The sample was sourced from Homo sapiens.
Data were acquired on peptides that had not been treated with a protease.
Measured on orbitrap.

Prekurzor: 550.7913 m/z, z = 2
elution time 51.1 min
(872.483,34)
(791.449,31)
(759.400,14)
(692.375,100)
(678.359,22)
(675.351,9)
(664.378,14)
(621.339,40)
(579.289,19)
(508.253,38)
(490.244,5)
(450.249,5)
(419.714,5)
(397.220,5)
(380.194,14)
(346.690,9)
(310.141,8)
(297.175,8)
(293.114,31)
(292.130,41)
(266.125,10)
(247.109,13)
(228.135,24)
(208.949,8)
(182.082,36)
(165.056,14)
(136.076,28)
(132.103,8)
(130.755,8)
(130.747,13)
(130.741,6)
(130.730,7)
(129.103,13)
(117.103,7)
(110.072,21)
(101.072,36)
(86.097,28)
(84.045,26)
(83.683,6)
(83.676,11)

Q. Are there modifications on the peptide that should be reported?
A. None.

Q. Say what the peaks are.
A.
692.375: b6
292.130: y2-H2O
621.339: b5
508.253: b4
101.072: imm. Q
182.082: y1
293.114: y2-NH3
791.449: b7
86.097: imm. L/I
136.076: imm. Y
84.045: imm. E-H2O
228.135: int VQ
110.072: imm. H
380.194: b3
664.378: a6
266.125: int HQ
346.690: b6²⁺
675.351: b6-NH3
310.141: y2
490.244: b4-H2O
450.249: int HQIA

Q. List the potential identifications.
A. IEHQIAVQY
Est. probability: 99%

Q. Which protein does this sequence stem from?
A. Transcription factor 7-like 2 (TCF7L2, Q9NQB0), residues 143 to 151.

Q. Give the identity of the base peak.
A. The peak at m/z 692.375 is assigned to b6, which represents the first 6 residues (IEHQIA), charge 1+.

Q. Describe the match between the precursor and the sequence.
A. Using the theoretical m/z of 550.7904, one obtains an error of +1.7 ppm.

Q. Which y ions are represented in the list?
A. y1 and y2.